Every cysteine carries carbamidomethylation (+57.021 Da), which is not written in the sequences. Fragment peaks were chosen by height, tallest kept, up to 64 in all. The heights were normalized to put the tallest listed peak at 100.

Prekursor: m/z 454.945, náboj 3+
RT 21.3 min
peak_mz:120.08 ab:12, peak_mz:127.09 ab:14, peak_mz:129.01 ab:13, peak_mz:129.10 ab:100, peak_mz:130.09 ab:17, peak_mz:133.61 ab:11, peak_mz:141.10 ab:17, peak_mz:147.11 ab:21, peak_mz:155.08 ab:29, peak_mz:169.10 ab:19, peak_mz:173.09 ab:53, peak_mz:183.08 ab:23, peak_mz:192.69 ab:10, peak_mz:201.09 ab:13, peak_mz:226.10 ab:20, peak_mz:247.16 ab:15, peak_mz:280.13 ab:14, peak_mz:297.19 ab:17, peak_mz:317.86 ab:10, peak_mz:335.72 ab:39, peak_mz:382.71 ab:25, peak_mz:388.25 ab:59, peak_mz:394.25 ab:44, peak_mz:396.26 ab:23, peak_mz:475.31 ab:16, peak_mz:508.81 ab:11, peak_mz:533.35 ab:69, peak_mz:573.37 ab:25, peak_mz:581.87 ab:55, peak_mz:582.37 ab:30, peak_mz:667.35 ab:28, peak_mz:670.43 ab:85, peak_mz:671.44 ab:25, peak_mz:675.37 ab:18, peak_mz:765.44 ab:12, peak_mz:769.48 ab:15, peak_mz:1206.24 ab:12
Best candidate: EAPPAKVPAVQKK
Conf.: very strong, 99%
PTMs: none
Elemental formula: C62H107N17O17
Matched intensity: 69%
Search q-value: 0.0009
Neutral mass: 1361.813 Da
Assigned peaks: y1-H2O at 129.10, y1-NH3 at 130.09, internal-AP-CO at 141.10, y1 at 147.11, internal-AP at 169.10, a2 at 173.09, b2-H2O at 183.08, b2 at 201.09, b3-H2O at 280.13, internal-PAK at 297.19, y6 2+ at 335.72, y11 3+ at 388.25, internal-PPAK at 394.25, internal-PAKV at 396.26, y10 2+ at 533.35, y5 at 573.37, y11 2+ at 581.87, y6 at 670.43, y7 at 769.48

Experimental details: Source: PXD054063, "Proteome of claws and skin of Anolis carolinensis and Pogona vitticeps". Species in the dataset: Anolis carolinensis and Pogona vitticeps. Experimental condition: material: back skin. The digest was prepared with trypsin. How were the spectra acquired? On Orbitrap Exploris 480, using HCD.